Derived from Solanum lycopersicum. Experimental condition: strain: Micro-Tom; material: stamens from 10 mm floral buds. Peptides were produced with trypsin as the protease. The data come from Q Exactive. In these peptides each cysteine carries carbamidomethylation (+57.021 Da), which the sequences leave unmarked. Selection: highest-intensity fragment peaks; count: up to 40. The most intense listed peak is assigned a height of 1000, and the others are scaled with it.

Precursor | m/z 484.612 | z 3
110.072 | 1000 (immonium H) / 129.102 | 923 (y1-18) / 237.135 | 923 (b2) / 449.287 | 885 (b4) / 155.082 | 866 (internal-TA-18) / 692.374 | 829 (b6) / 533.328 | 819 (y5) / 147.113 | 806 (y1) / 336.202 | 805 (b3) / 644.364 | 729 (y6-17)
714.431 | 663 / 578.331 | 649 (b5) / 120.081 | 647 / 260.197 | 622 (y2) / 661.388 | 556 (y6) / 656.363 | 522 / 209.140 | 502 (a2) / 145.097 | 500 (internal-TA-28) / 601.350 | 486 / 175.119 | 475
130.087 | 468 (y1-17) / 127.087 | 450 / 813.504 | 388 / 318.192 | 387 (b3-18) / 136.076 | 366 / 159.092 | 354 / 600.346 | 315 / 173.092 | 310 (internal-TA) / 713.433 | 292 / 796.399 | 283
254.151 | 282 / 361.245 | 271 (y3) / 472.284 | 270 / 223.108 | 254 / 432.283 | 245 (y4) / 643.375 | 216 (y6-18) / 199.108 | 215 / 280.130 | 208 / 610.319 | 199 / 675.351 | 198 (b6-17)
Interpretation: HVVLENVQTATLK - 99%
Chemical formula: C64H110N18O20
Explained intensity: 67%
Neutral mass: 1450.814 Da
Order taken from the database: H1-V2